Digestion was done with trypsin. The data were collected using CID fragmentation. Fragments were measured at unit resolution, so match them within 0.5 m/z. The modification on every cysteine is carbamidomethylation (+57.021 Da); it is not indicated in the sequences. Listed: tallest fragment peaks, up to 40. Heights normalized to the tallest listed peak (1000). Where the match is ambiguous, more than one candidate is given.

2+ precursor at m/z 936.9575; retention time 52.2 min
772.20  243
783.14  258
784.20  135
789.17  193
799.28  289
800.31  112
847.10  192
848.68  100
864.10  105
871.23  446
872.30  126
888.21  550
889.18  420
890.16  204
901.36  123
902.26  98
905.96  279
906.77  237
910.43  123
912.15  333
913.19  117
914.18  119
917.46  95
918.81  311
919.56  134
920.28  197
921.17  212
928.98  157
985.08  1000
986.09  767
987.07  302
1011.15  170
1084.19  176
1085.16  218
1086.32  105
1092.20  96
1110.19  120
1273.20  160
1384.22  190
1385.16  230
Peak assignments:
985.08,y9
1084.19,y10
1384.22,y13
789.17,b7
783.14,y7-H2O
772.20,b7-NH3
888.21,y8 or b8
784.20,y7-H2O M+1
986.09,y9 M+1
Sequence: YILVGNEVPSYM(ox)SEGAK - good, 90%
Molecular formula: C83H129N19O28S
Precursor mass error: +1.6 ppm
Intensity explained: 37%
Bond coverage: 3 of 16
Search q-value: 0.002
Neutral mass: 1871.900 Da